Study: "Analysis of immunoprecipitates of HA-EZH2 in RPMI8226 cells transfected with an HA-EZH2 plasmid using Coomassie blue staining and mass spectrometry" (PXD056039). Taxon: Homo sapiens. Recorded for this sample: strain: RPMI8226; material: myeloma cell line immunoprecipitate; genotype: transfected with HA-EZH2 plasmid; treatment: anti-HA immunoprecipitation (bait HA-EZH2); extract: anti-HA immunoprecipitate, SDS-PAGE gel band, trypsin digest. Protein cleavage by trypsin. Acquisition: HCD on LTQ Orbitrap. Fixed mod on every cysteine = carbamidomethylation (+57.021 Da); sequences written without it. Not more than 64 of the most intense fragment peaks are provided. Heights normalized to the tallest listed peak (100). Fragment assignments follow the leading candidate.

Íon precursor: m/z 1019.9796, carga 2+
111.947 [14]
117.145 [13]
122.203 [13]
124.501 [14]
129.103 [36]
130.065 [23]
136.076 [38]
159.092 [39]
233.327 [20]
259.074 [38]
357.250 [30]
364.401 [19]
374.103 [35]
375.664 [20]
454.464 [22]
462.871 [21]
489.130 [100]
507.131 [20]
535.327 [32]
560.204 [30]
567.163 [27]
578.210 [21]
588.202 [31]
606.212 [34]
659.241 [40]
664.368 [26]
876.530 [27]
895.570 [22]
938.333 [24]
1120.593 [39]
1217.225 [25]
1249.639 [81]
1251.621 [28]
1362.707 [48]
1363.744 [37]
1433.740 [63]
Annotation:
535.327 y4
664.368 y5 +E
876.530 y7 +VL
1120.593 y9 +DE
1249.639 y10 +E
1362.707 y11 +I
1433.740 y12 +A
507.131 b4
606.212 b5 +V
129.103 y1-H2O
259.074 b2-H2O
374.103 b3-H2O
489.130 b4-H2O
588.202 b5-H2O
659.241 b6-H2O
Call: EM[Oxidation]DDVAIEDEVLEQLFK
Probability: 99%
PTMs: oxidation on M2; Chemical formula: C88H139N19O34S; Calculated mass: 2037.9453 Da; Error: -0.3 ppm; Intensity explained: 57%; Backbone bonds with an ion: 8 of 16; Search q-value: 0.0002